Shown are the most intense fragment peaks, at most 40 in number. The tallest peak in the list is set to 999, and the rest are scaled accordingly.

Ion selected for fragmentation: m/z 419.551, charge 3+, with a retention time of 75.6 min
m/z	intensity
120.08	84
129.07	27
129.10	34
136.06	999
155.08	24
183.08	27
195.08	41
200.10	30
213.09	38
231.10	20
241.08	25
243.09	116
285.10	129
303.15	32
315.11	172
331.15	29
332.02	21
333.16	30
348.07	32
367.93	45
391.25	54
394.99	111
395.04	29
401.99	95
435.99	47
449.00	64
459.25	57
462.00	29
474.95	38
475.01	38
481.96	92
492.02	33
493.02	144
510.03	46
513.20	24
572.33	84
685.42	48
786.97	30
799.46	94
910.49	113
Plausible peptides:
- EEAQNLIRHF (0.99)
Formula: C55H85N17O17 | Share of listed intensity explained: 17% | Bonds covered: 5 of 9 | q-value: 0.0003 | Protein match: ATP-dependent DNA helicase Q5 (RECQL5, O94762) | Residues: 961-970 | Species: Homo sapiens | Order not shown by the fragments: E1-Q4, H9-F10
Fragment ions: 303.15 (y2); 459.25 (y3); 572.33 (y4); 685.42 (y5); 799.46 (y6); 910.49 (y7-NH3); 241.08 (b2-H2O); 231.10 (a2); 120.08 (immonium F)

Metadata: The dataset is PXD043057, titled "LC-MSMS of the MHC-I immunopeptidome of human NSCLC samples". Organism: Homo sapiens. Experimental condition: material: lung tumor tissue; clinical group: non-small cell lung carcinoma; extract: MHC class I immunoprecipitation (W6/32), eluted peptides. Was there a digestion step? No, the peptides were measured without protease treatment. For these measurements the instrument was orbitrap.